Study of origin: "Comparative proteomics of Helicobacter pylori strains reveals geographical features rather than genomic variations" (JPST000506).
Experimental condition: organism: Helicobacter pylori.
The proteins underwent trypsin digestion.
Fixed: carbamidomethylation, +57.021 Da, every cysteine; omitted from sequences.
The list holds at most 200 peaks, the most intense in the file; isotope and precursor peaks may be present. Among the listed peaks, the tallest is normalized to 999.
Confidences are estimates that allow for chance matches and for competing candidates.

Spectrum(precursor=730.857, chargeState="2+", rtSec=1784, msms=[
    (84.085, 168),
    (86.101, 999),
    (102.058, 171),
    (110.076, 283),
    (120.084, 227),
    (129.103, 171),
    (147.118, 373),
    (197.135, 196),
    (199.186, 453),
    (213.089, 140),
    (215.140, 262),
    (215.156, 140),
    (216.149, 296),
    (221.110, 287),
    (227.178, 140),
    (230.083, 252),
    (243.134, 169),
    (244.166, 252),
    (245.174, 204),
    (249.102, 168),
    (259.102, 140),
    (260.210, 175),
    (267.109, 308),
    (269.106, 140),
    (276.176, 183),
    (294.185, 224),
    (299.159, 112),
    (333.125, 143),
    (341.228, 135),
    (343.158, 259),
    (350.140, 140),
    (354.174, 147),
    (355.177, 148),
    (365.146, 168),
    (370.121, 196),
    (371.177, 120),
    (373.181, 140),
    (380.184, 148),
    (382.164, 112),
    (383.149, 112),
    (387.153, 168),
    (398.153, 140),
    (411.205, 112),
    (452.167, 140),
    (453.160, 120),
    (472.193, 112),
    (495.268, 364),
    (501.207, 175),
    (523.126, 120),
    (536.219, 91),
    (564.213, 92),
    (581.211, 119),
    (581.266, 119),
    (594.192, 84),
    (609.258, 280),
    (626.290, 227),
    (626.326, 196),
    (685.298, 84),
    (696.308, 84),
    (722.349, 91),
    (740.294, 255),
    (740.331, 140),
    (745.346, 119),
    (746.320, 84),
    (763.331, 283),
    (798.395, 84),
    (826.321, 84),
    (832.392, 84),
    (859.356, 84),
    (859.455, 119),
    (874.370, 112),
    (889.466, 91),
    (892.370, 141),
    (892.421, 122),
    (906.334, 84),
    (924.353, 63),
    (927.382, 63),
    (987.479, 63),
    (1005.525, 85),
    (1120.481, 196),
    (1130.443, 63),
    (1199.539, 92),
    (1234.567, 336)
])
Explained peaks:
147.118,y1 +K
294.185,y2 +F
495.268,y4 +NS
626.290,y5 +M
763.331,y6 +H
892.421,y7 +E
1005.525,y8 +L
1120.481,y9 +D
1234.567,y10 +N
227.178,b2 +II
341.228,b3 +N
129.103,y1-H2O
276.176,y2-H2O
609.258,y5-NH3
745.346,y6-H2O
746.320,y6-NH3
373.181,y6-H2O²⁺
874.370,y7-H2O
987.479,y8-H2O
199.186,a2
722.349,precursor-NH3²⁺
333.125,MNS internal
383.149,HMN internal
398.153,EHM internal
102.058,imm. E
120.084,imm. F
Proposed peptides: {"IINDLEHMNSFK": "99%"}
Mods: none
Formula: C64H101N17O20S
Intensity explained: 35%
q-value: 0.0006
Protein: Phosphoenolpyruvate synthase (ppsA, P56070)
Protein positions: 385-396
Taxon: Helicobacter pylori
Residues whose order the peaks leave open: N9-S10